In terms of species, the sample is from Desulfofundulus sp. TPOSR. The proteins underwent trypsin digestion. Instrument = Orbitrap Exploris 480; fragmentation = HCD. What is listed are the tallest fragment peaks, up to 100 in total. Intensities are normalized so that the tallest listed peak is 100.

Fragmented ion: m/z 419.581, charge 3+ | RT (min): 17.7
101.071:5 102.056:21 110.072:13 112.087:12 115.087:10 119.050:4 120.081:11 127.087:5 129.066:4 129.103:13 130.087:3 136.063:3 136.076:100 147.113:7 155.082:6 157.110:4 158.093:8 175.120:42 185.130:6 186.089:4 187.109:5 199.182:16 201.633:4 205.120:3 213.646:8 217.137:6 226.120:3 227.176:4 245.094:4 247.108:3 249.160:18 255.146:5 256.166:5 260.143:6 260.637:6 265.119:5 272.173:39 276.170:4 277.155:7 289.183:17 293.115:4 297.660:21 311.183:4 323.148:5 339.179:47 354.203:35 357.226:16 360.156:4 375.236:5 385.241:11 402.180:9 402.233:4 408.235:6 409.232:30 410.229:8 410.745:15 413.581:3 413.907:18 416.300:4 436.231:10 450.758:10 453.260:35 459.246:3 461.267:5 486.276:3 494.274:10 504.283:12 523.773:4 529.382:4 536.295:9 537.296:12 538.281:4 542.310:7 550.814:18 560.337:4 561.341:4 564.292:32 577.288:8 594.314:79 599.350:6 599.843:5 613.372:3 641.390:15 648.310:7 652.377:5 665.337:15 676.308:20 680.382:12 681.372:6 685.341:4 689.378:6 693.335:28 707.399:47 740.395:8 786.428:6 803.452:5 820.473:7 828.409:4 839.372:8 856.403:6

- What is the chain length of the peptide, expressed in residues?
  A total of 10 residues.

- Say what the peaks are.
  175.120 (y1 +R), 289.183 (y4 2+ +VFR), 803.452 (y6 +PE), 402.233 (y6 2+), 450.758 (y7 2+ +P), 494.274 (y8 2+ +S), 550.814 (y9 2+ +L), 357.226 (b3 +RLS), 276.170 (b5 2+ +PP), 680.382 (b6 +E), 157.110 (y1-H2O), 158.093 (y1-NH3), 461.267 (y3-NH3), 560.337 (y4-NH3), 689.378 (y5-NH3), 786.428 (y6-NH3), 127.087 (b2-NH3 2+), 652.377 (a6), 413.581 (p-H2O 3+), 413.907 (p-NH3 3+), 102.056 (imm(E)), 112.087 (imm(R-NH3)), 120.081 (imm(F))

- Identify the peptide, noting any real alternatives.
  RLSPPEVFRR - 0.99

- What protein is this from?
  Transcription-repair-coupling factor (mfd, A0A1M6CV86, Desulfofundulus thermosubterraneus), residues 128 to 137.

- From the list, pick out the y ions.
  y1, y4, y6, y7, y8 and y9.

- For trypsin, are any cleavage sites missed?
  2 in total, after R1 and R9.

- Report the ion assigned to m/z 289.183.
  Ion: y4 2+. m/z: 289.183. Corresponds to the last 4 residues (VFRR), charge 2+.